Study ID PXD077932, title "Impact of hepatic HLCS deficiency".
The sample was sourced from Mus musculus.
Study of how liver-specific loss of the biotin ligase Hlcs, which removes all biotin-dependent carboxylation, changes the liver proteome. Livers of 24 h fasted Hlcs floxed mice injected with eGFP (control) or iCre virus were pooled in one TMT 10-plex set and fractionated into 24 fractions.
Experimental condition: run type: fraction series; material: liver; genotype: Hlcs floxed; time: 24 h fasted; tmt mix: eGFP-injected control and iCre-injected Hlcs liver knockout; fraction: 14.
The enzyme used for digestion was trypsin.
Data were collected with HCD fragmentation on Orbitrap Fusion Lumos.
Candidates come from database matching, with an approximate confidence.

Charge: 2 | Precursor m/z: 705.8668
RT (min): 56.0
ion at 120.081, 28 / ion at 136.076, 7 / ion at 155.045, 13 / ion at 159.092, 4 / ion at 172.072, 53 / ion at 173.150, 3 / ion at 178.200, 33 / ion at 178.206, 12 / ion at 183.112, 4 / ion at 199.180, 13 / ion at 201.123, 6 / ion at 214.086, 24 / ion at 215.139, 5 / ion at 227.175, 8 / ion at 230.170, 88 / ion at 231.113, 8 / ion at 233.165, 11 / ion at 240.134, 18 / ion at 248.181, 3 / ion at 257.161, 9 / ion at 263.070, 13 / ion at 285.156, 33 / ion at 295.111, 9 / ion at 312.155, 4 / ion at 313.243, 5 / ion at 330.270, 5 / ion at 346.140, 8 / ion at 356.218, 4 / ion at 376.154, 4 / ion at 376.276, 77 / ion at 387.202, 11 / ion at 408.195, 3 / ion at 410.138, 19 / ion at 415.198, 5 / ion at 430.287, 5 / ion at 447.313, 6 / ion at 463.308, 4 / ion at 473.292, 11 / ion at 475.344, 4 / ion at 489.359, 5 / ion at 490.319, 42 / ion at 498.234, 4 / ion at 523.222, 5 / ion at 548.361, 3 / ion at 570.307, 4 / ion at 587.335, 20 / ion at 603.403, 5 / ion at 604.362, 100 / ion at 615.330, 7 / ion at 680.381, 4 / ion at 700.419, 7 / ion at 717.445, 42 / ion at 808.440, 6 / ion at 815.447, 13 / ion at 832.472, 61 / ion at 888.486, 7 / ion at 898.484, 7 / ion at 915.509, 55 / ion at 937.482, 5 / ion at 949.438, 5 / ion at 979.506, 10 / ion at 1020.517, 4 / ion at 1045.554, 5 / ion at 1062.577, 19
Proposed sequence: GNLFM[Oxidation]DINNK[TMT6plex]
Estimated probability: 99%
Modified residues: oxidation on M5 and a TMT 6/10/11-plex tag on K10
Matched intensity: 72%
Backbone bonds with an ion: 8 of 9
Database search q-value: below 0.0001
Source protein: Kininogen-1 (Kng1, O08677)
Position in protein: 230-239
Protein's organism: Mus musculus
Precursor neutral mass: 1409.719 Da
Peak identities:
120.081	imm. F
155.045	b2-NH3
172.072	b2
230.170	intact tag
257.161	a3
263.070	int. M[Oxidation]D
285.156	b3
295.111	int. FM[Oxidation]
376.154	int. M[Oxidation]DI
376.276	y1
408.195	int. LFM[Oxidation]
410.138	int. FM[Oxidation]D
415.198	b4-NH3
473.292	y2-NH3
490.319	y2
523.222	int. LFM[Oxidation]D
587.335	y3-NH3
604.362	y3
700.419	y4-NH3
717.445	y4
815.447	y5-NH3
832.472	y5
915.509	y6-CH4SO
979.506	y6
1062.577	y7-CH4SO